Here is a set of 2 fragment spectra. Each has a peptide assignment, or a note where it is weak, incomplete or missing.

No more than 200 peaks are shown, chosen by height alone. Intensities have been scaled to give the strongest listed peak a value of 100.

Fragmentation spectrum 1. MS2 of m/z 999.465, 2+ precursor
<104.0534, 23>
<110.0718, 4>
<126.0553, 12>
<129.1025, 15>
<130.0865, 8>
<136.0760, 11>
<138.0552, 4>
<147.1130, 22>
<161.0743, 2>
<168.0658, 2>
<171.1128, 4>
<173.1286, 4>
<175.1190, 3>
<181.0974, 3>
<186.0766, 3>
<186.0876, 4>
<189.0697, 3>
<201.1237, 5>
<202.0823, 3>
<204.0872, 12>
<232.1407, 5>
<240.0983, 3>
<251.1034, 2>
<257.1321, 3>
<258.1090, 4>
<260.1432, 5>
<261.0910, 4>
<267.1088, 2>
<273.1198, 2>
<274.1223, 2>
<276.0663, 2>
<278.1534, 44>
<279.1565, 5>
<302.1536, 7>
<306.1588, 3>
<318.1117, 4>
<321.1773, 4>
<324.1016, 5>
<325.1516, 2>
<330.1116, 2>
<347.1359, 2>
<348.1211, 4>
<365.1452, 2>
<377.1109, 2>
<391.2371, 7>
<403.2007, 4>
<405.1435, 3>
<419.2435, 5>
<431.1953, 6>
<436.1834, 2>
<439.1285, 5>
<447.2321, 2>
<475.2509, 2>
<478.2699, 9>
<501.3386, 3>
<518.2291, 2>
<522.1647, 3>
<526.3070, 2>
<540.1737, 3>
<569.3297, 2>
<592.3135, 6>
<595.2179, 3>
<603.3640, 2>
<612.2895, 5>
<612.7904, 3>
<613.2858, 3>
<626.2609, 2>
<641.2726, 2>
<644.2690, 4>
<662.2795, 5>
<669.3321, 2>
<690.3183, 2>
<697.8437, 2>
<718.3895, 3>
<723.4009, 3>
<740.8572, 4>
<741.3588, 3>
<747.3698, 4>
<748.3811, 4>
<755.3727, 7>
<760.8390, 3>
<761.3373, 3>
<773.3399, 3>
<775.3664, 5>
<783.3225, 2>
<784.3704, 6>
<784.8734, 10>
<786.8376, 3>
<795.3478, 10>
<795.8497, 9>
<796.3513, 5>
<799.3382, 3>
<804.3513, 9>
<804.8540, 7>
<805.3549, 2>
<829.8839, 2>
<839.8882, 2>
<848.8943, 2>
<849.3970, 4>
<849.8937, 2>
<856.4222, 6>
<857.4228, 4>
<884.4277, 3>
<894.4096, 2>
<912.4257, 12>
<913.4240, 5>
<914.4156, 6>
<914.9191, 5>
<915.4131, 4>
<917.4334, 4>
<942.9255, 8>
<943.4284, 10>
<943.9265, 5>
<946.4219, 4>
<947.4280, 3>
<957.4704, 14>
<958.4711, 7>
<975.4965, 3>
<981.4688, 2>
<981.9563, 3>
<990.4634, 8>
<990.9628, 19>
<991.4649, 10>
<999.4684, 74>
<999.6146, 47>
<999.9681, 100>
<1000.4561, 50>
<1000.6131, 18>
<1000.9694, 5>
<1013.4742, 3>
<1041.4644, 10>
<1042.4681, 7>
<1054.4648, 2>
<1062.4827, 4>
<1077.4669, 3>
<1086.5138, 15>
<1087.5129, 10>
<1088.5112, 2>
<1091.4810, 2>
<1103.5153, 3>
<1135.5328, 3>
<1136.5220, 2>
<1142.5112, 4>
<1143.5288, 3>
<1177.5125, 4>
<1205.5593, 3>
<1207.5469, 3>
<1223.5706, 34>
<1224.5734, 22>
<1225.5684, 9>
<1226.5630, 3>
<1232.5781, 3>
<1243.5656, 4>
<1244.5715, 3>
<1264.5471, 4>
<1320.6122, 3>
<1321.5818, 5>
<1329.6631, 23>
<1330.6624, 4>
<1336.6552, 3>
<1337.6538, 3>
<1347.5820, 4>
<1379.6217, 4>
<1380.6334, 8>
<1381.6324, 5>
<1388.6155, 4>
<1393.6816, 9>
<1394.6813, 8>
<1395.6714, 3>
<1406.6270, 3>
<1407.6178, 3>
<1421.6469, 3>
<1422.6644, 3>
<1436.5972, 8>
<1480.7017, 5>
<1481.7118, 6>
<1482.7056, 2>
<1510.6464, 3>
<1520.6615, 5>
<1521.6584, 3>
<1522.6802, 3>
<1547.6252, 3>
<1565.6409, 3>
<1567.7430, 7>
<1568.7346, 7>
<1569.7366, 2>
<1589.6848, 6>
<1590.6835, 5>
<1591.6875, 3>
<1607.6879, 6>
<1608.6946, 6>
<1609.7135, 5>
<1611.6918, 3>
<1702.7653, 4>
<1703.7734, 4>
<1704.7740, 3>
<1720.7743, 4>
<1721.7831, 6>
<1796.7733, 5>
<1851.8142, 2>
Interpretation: LGMESSGLHETTYNSIMK (very high, 99%)
Calculated monoisotopic mass: 1996.9234 Da
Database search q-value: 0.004
Neutral mass: 1996.915 Da
Ion assignments:
mz,ion
104.05,immonium M
110.07,immonium H
129.10,y1-H2O+
130.09,y1-NH3+
136.08,immonium Y
147.11,y1+
161.07,GM-CO internal
171.11,b2+
173.13,SI-CO internal
189.07,GM internal
201.12,SI internal
202.08,NS internal
260.14,y2-H2O+
261.09,ME internal
267.11,HE internal
278.15,y2+
279.16,y2+ isotope
302.15,b3+
318.11,GME internal
330.11,MES-H2O internal
347.14,YNS-H2O internal
348.12,MES internal
365.15,YNS internal
391.24,y3+
403.20,a4+
405.14,GMES internal
431.20,b4+
478.27,y4+
518.23,b5+
592.31,y5+
612.29,y10++
612.79,y10++ isotope
644.27,b7-H2O+
662.28,b7+
740.86,y13++
741.36,y13++ isotope
747.37,a8+
755.37,y6+
760.84,b14++
761.34,b14++ isotope
775.37,b8+
784.37,y14++
784.87,y14++ isotope
795.35,b15-H2O++
795.85,b15-H2O++ isotope
796.35,b15-H2O++ 2nd isotope
804.35,b15++
804.85,b15++ isotope
805.35,b15++ 2nd isotope
839.89,y15-H2O++
848.89,y15++
849.40,y15++ isotope
849.89,y15++ 2nd isotope
856.42,y7+
857.42,y7+ isotope
884.43,a9+
894.41,b9-H2O+
912.43,b9+
913.42,b9+ isotope
914.42,y16++
914.92,y16++ isotope
915.41,y16++ 2nd isotope
942.93,y17++
943.43,y17++ isotope
943.93,y17++ 2nd isotope
957.47,y8+
958.47,y8+ isotope
990.46,p-H2O++
990.96,p-NH3++
991.46,p-NH3++ isotope
999.47,p++
999.97,p++ isotope
1013.47,a10+
1041.46,b10+
1042.47,b10+ isotope
1086.51,y9+
1087.51,y9+ isotope
1088.51,y9+ 2nd isotope
1142.51,b11+
1205.56,y10-H2O+
1223.57,y10+
1224.57,y10+ isotope
1225.57,y10+ 2nd isotope
1226.56,y10+ 3rd isotope
1243.57,b12+
1244.57,b12+ isotope
1336.66,y11+
1337.65,y11+ isotope
1388.62,b13-H2O+
1393.68,y12+
1394.68,y12+ isotope
1406.63,b13+
1480.70,y13+
1481.71,y13+ isotope
1482.71,y13+ 2nd isotope
1520.66,b14+
1521.66,b14+ isotope
1567.74,y14+
1568.73,y14+ isotope
1569.74,y14+ 2nd isotope
1589.68,b15-H2O+
1590.68,b15-H2O+ isotope
1591.69,b15-H2O+ 2nd isotope
1607.69,b15+
1608.69,b15+ isotope
1702.77,b16-H2O+
1703.77,b16-NH3+
1704.77,b16-NH3+ isotope
1720.77,b16+
1721.78,b16+ isotope
1851.81,b17+

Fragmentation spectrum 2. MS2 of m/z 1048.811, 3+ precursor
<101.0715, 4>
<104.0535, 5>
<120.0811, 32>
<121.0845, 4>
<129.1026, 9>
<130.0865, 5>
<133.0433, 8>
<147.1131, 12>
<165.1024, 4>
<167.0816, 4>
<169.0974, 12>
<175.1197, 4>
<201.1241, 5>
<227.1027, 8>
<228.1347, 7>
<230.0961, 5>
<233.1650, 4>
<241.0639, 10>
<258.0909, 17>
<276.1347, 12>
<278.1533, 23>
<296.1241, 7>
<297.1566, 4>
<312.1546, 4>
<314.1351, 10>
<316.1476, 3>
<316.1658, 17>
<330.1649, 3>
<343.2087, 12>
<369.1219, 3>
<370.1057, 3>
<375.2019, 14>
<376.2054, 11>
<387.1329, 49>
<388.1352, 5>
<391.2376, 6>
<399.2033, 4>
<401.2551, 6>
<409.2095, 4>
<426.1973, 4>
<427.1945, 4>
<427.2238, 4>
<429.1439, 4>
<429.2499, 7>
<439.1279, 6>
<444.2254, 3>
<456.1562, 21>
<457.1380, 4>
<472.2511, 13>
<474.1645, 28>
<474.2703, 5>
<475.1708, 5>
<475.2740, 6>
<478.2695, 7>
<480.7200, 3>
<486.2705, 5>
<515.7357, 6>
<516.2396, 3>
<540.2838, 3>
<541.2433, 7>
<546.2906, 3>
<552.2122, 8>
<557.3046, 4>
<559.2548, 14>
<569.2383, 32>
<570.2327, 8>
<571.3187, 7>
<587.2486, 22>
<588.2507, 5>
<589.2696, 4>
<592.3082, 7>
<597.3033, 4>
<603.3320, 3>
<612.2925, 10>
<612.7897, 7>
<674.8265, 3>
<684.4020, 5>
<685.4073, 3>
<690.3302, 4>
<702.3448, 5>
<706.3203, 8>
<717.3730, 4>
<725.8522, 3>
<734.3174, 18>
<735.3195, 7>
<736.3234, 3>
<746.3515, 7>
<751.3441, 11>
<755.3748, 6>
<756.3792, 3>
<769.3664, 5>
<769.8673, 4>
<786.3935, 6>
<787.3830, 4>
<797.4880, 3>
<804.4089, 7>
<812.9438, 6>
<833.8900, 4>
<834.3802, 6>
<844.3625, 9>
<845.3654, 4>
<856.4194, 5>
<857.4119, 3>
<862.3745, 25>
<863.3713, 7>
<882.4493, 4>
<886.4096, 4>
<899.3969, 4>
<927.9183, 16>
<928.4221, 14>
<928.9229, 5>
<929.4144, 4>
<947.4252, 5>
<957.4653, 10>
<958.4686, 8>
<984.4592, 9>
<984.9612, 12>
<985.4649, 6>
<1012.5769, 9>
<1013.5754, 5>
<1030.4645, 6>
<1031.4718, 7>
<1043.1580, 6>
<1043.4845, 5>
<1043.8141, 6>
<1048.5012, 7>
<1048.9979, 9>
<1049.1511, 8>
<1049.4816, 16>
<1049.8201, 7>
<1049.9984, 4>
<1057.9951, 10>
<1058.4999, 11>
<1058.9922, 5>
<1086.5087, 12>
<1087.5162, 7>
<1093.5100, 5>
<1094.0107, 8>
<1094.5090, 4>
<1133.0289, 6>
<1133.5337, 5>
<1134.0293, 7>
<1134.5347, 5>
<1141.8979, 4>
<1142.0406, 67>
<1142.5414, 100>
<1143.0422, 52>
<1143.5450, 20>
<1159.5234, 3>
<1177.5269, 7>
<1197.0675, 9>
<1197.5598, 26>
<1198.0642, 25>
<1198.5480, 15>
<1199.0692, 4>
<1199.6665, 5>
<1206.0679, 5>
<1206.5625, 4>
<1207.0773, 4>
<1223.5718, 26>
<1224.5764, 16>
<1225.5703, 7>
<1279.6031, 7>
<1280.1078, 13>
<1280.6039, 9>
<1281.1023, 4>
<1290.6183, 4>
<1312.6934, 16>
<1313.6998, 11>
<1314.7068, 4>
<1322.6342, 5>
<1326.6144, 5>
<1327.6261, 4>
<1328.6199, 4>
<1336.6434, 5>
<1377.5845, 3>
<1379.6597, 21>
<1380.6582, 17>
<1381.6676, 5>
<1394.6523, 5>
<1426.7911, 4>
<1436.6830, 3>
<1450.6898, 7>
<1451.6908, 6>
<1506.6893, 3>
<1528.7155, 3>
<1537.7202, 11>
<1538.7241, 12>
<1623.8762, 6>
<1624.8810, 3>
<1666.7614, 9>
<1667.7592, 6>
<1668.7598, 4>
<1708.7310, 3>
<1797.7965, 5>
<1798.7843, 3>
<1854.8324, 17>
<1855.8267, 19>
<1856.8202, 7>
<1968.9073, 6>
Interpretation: C[Carbamidomethyl]PEAMLQ[Deamidated]PSFLGMESAGLHETTYNSIMK with an M+1 precursor (moderate, 65%) or C[Carbamidomethyl]PEAMLQPSFLGMESAGLHETTYNSIMK with an M+2 precursor (very low, 25%)
Neutral mass: 3143.411 Da (M+1 peak)
Ion assignments (first sequence):
mz,ion
104.05,immonium M
120.08,immonium F
121.08,immonium F isotope
129.10,y1-H2O+
130.09,y1-NH3+
133.04,a1+
147.11,y1+
230.10,a2+
258.09,b2+
278.15,y2+
296.12,Q[Deamidated]PS-H2O internal
314.14,Q[Deamidated]PS internal
369.12,b3-H2O+
387.13,b3+
388.14,b3+ isotope
391.24,y3+
478.27,y4+
592.31,y5+
612.29,y10++
612.79,y10++ isotope
755.37,y6+
756.38,y6+ isotope
856.42,y7+
957.47,y8+
958.47,y8+ isotope
1086.51,y9+
1087.52,y9+ isotope
1223.57,y10+
1224.58,y10+ isotope
1225.57,y10+ 2nd isotope
1336.64,y11+

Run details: Proteins were digested with trypsin. Measurements were performed with Q Exactive HF as the instrument.